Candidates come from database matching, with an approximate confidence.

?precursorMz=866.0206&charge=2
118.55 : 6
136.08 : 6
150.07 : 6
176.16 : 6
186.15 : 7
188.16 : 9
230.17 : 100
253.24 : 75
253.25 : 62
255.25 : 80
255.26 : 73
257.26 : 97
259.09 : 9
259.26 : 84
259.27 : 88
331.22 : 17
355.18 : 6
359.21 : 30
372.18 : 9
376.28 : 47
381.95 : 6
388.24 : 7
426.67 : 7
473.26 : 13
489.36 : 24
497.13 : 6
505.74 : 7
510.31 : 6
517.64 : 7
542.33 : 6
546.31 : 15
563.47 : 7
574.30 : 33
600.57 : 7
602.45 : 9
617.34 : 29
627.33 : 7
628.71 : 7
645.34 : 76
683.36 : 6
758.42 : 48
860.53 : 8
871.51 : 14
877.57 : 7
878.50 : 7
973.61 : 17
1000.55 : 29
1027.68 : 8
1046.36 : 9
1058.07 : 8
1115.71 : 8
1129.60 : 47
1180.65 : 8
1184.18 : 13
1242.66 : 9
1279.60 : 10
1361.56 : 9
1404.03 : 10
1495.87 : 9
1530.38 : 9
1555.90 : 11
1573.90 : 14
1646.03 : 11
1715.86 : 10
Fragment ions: y1 +K[TMT6plex] at 376.28, y2 +I at 489.36, y3 +L at 602.45, y5 +EE at 860.53, y6 +L at 973.61, b1 +[TMT6plex]-E at 359.21, b2 +N at 473.26, b3 +T at 574.30, b4 +A at 645.34, b5 +I at 758.42, b6 +L at 871.51, b7 +E at 1000.55, b8 +E at 1129.60, b4-H2O at 627.33, a1 at 331.22, a3 at 546.31, a4 at 617.34, internal LEE at 372.18, tag ion at 230.17
Hits:
- [TMT6plex]-ENTAILEELIK[TMT6plex] (99%)
Modifications: a TMT 6/10/11-plex tag on the N-terminus and a TMT 6/10/11-plex tag on K11
Elemental formula: C72[13C]8H137N15[15N]2O24
Calculated mass: 1730.0231 Da
Intensity explained: 40%
Bond coverage: 10 of 10
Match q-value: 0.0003
Protein match: Patched 1 (MGAL_10B005736, A0A8B6DY98)
Observed mass: 1730.027 Da
Order not fixed by the main ion series: none

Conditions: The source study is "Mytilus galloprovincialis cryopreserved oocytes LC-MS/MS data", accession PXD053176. Organism(s): Mytilus galloprovincialis. Experimental condition: material: oocytes; multiplexed conditions: seawater control, DMSO 1.5 M, ethylene glycol 1.5 M, each cryoprotectant with flash freezing or monitored slow freezing; fraction: 4. Proteins were cut into peptides with trypsin. The mass spectrometer used for acquisition was LTQ Orbitrap Elite.